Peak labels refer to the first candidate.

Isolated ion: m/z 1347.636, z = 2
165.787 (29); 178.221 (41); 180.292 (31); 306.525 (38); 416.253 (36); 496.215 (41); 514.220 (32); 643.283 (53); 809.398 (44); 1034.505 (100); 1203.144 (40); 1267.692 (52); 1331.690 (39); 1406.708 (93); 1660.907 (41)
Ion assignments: 809.398: y7 | 1034.505: y10 | 1406.708: y13 | 496.215: b4 | 643.283: b5
Proposed peptides:
* (pyro)-QQQQFSSLDDKPQFPGASAEFIDK, 0.60
Neutral mass: 2693.257 Da

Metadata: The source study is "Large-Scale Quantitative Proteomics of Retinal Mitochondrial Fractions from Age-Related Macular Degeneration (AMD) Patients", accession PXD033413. Sampled organism(s): Homo sapiens. Digestion enzyme: trypsin. Instrument | Orbitrap Fusion Lumos.